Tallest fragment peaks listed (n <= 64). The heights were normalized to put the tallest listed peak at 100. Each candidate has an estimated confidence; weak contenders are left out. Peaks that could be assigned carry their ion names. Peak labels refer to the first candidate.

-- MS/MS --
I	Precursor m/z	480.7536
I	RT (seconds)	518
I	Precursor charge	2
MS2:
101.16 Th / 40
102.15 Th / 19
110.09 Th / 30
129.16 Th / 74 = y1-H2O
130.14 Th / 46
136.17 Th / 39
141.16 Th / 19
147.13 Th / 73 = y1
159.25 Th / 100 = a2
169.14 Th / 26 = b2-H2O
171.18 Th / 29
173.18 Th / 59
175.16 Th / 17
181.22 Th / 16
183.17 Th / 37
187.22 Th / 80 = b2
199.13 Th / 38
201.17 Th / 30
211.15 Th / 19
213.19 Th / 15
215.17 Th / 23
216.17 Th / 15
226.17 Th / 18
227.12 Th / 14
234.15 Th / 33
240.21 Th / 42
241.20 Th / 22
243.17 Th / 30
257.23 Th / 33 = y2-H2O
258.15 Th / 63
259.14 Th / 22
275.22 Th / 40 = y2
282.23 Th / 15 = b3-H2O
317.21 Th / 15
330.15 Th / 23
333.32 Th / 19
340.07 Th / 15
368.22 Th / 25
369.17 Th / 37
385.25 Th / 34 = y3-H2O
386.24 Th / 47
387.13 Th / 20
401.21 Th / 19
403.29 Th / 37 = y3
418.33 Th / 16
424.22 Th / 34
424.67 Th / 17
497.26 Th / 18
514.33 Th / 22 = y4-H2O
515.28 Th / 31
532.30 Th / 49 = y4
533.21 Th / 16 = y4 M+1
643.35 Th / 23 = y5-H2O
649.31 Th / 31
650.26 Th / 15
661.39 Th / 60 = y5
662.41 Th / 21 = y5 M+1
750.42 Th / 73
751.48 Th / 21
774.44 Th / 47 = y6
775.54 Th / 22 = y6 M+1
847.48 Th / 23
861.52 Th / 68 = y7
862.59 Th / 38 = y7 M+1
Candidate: VSLEEQQK, 99%
Mods: none; Molecular formula: C40H69N11O16; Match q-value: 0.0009; From protein: Protein ERGIC-53 (550798, A0A7M7LRS3); Location: 266-273; Order not shown by the fragments: none

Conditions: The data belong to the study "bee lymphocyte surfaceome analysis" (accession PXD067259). Sample species: Apis mellifera. Hemolymph hemocytes pelleted, washed with EDTA-DPBS or EDTA-ABC, cell-surface shaving with trypsin 1 h at 37°C, supernatant further digested 16 h, Omix tip cleanup; nano LC (uPAC column) on Orbitrap Exploris 240, 60 min DDA shotgun. Sample conditions: material: hemocytes; extract: cell-surface tryptic shaving peptides. enzyme=trypsin. Instrument: Orbitrap Exploris 240, HCD. Fragments were measured at unit resolution, so match them within 0.5 m/z.